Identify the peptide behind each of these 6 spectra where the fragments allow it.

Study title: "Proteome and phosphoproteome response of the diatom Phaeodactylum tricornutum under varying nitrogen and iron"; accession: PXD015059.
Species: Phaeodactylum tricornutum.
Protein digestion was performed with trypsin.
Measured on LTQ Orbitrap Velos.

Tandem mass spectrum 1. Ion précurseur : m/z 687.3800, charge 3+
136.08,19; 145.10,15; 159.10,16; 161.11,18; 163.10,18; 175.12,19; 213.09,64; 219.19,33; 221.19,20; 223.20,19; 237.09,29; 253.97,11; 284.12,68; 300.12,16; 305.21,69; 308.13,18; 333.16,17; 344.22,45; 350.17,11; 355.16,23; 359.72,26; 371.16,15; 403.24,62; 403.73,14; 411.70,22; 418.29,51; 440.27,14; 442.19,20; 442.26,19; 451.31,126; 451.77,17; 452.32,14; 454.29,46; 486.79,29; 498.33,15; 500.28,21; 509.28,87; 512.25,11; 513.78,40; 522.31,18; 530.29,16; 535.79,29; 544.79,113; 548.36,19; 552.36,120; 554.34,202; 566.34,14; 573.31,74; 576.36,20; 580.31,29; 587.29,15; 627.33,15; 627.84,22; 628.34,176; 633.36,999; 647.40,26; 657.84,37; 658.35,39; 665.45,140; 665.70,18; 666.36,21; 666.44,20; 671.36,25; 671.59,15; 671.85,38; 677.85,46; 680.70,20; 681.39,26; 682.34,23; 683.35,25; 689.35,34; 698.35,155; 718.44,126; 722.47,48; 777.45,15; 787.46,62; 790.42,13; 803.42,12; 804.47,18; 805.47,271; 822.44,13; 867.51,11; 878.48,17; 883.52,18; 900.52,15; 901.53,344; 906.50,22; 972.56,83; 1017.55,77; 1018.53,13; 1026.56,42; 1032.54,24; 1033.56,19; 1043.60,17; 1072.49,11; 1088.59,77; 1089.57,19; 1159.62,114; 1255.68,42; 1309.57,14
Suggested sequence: unassigned

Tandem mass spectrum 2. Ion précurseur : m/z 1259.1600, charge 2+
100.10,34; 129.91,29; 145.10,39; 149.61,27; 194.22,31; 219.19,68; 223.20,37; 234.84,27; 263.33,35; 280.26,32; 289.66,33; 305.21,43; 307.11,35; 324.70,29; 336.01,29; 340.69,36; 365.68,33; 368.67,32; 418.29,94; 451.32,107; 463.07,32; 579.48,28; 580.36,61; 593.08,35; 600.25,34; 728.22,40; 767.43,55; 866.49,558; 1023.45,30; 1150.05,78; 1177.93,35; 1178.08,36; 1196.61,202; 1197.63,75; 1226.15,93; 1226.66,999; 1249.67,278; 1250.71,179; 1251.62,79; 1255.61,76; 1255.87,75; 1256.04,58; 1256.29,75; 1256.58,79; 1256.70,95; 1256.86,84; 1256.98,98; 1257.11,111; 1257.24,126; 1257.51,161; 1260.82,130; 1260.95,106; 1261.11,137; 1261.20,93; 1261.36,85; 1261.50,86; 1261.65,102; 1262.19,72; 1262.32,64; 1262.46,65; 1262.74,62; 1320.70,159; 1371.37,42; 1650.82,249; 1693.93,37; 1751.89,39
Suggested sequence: (itraq8)-LM(ox)TTVPLEDFGPWEEK(itraq8) picked at isotope +1
Reliability: medium
Fragment ions:
y(1): 451.32
y(2): 580.36
y(7): 1196.61
y(11): 1650.82
b(1): 418.29
b(4): 767.43
b(5): 866.49
b(9): 1320.70
b(9)-CH4SO: 1256.70
p-CH4SO^2: 1226.66
p-H2O^2: 1249.67
tag ion: 305.21

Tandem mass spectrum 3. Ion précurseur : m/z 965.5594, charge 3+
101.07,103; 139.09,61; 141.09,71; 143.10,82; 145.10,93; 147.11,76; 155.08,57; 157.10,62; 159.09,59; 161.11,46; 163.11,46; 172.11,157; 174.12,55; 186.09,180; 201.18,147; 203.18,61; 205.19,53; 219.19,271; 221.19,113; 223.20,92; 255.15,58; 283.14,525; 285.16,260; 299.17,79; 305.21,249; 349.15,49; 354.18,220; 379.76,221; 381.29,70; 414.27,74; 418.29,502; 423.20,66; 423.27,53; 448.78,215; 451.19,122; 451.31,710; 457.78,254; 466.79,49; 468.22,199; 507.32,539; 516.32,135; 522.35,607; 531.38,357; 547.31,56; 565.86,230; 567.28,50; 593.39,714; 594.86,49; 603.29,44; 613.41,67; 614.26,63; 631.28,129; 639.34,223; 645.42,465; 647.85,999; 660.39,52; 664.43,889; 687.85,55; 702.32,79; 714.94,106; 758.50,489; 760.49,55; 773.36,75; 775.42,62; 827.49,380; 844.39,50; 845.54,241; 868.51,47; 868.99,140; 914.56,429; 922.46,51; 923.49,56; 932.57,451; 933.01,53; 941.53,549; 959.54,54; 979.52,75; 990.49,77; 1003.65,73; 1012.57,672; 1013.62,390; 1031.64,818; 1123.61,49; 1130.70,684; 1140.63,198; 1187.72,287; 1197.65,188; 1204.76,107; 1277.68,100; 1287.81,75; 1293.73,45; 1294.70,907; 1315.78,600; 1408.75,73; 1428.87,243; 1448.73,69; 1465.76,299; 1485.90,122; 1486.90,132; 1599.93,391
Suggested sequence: (itraq8)-IINISSVVGQIGNPGQANYAAAK(itraq8) picked at isotope +1
Reliability: high
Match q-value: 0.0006
Fragment ions:
y(1): 451.31
y(2): 522.35
y(3): 593.39
y(4): 664.43
y(5): 827.49
y(6): 941.53
y(7): 1012.57
y(8): 1140.63
y(9): 1197.65
y(10): 1294.70
y(10)^2: 647.85
y(11): 1408.75
y(12): 1465.76
b(1): 418.29
b(2): 531.38
b(3): 645.42
b(4): 758.50
b(5): 845.54
b(6): 932.57
b(7): 1031.64
b(8): 1130.70
b(9): 1187.72
b(10): 1315.78
b(11): 1428.87
b(12): 1485.90
b(13): 1599.93
y(10)-NH3: 1277.68
y(10)-NH3^2: 639.34
y(12)-NH3: 1448.73
y(16)-NH3^2: 923.49
b(6)-H2O: 914.56
b(7)-H2O: 1013.62
a(7): 1003.65
p-NH3^3: 959.54
internal PG: 155.08
internal VG: 157.10
internal GQ: 186.09
internal PGQ: 283.14
internal VGQ: 285.16
internal GQI: 299.17
internal ANY: 349.15
internal PGQA: 354.18
internal PGQAN: 468.22
internal PGQANY: 631.28
immonium Q: 101.07
tag ion: 305.21
b(12) 13C: 1486.90

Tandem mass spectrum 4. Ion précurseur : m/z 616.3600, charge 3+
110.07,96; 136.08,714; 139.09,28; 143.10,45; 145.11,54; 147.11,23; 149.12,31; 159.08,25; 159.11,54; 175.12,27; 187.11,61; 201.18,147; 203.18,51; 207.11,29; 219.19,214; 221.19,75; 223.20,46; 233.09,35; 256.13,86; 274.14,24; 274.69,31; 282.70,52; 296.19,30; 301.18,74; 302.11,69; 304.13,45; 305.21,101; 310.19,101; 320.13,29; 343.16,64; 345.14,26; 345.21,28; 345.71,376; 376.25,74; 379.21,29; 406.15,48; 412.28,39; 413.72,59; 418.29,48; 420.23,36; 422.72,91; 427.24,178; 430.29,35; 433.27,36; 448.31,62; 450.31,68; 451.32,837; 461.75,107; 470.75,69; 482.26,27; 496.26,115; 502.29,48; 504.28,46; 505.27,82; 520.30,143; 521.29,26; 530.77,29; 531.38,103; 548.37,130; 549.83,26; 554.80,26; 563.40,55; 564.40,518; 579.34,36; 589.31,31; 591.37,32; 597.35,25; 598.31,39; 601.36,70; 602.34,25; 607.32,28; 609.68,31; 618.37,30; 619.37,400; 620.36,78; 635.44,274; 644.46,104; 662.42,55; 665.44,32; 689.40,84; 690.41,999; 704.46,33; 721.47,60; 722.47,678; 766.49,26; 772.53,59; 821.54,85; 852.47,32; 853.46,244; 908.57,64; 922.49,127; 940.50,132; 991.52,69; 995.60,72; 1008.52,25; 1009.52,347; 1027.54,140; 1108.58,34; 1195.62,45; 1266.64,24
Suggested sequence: (itraq8)-DLSHSFSTTLK(itraq8) picked at isotope +3
Reliability: high
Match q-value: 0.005
Fragment ions:
y(1): 451.32
y(2): 564.40
y(2)^2: 282.70
y(3): 665.44
y(4): 766.49
b(1): 420.23
b(4)^2: 379.21
b(5)^2: 422.72
b(6): 991.52
b(6)^2: 496.26
b(3)-H2O: 602.34
b(5)-H2O^2: 413.72
b(7)-H2O^2: 530.77
p-NH3^3: 609.68
immonium H: 110.07
tag ion: 305.21

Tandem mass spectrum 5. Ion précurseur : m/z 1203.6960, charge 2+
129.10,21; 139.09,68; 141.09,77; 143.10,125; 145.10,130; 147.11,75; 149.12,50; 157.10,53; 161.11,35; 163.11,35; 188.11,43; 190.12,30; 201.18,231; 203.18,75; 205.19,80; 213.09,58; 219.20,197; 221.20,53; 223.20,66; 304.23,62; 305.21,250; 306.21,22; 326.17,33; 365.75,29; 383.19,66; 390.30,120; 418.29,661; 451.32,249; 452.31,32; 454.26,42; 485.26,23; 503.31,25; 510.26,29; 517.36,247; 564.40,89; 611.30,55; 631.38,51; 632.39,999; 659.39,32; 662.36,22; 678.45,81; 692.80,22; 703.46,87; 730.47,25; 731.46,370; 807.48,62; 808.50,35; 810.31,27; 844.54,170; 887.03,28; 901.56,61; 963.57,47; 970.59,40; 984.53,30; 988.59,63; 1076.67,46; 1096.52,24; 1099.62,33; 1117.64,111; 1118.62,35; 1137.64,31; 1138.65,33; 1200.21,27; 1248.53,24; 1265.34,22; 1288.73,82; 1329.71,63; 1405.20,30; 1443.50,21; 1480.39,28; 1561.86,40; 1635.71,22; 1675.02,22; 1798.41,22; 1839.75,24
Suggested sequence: (itraq8)-IVDVIGSEPDLGVENLK(itraq8) picked at isotope +1
Reliability: high
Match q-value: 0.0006
Fragment ions:
y(1): 451.32
y(2): 564.40
y(3): 678.45
y(4): 807.48
y(6): 963.57
y(7): 1076.67
y(9): 1288.73
y(12): 1561.86
b(1): 418.29
b(2): 517.36
b(3): 632.39
b(4): 731.46
b(5): 844.54
b(6): 901.56
b(7): 988.59
b(8): 1117.64
b(10): 1329.71
b(7)-H2O: 970.59
b(8)-H2O: 1099.62
a(1): 390.30
a(4): 703.46
internal GV-CO: 129.10
internal GV: 157.10
internal PD: 213.09
internal PDL: 326.17
internal PDLG: 383.19
internal PDLGVE: 611.30
tag ion: 305.21

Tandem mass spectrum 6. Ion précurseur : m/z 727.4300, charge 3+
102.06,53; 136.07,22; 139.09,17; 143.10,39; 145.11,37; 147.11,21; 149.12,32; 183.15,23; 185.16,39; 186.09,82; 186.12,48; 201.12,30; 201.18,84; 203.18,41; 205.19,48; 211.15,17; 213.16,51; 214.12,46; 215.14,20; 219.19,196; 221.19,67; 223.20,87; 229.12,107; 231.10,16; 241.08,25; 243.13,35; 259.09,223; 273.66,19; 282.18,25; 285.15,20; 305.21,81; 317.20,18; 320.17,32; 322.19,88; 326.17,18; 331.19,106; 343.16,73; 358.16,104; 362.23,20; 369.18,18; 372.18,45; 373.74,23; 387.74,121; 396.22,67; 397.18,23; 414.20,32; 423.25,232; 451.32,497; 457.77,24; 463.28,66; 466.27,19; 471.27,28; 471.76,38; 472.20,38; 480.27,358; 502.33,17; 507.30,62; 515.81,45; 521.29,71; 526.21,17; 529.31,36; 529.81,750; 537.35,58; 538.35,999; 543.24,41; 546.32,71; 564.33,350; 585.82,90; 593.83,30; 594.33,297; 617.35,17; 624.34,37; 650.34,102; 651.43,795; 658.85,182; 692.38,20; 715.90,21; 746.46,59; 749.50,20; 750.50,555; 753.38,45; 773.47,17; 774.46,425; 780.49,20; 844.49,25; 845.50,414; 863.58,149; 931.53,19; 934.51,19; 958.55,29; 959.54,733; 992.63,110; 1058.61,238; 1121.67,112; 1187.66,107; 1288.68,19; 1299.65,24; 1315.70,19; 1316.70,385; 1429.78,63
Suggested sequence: (itraq8)-GTTPIANVEEIVLSK(itraq8) picked at isotope +1
Reliability: high
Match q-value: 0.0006
Fragment ions:
y(1): 451.32
y(2): 538.35
y(3): 651.43
y(4): 750.50
y(5): 863.58
y(6): 992.63
y(7): 1121.67
b(1): 362.23
b(2): 463.28
b(3): 564.33
b(5): 774.46
b(6): 845.50
b(7): 959.54
b(8): 1058.61
b(9): 1187.66
b(10): 1316.70
b(11): 1429.78
b(3)-H2O: 546.32
internal IV-CO: 185.16
internal AN: 186.09
internal NV-CO: 186.12
internal LS: 201.12
internal IV: 213.16
internal NV: 214.12
internal EI-CO: 215.14
internal VE: 229.12
internal EE-CO: 231.10
internal EE-H2O: 241.08
internal EI: 243.13
internal EE: 259.09
internal PIA: 282.18
internal ANV: 285.15
internal NVE: 343.16
internal VEE: 358.16
internal EEI: 372.18
internal PIAN: 396.22
internal ANVE: 414.20
internal NVEE: 472.20
internal PIANVE: 624.34
immonium E: 102.06
tag ion: 305.21